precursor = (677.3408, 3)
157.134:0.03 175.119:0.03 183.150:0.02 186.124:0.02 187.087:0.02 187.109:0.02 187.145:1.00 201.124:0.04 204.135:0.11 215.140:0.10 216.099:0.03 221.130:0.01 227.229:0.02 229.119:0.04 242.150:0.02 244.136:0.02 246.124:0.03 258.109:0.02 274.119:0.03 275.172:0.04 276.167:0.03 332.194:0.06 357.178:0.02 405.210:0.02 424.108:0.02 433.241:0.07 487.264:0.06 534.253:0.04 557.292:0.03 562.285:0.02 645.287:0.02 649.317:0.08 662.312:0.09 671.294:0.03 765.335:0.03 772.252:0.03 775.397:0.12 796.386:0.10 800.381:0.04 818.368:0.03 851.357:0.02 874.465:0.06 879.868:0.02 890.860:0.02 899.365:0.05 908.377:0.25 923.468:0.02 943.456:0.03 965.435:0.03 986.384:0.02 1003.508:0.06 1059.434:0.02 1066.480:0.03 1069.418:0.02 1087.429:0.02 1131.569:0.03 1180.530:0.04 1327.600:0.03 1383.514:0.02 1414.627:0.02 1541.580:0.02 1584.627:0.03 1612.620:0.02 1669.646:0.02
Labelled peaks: {"175.119": "y1 +R", "276.167": "y2 +T", "405.210": "y3 +E", "534.253": "y4 +E", "662.312": "y5 +Q", "775.397": "y6 +L", "874.465": "y7 +V", "1003.508": "y8 +E", "1131.569": "y9 +Q", "229.119": "b2 +VE", "557.292": "b5 +SQL", "800.381": "b7 +QD", "645.287": "y5-NH3", "201.124": "a2"}
Likeliest peptide: VESQLQDVQEVLQEETR (confidence 0.99)
PTMs: none
Calculated mass: 2028.9964 Da
Intensity explained: 19%
Protein: Myosin-9 isoform X1 (myh9b, A0AC58J082)
Location: 1309-1325
Protein's organism: Danio rerio
Precursor neutral mass: 2029.001 Da
Cleavage: one end was not made by the enzyme
Order not shown by the fragments: V1-E2, S3-L5, Q6-D7

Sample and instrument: Organism: Danio rerio. The protease used was trypsin. The technique used to fragment the peptides was HCD.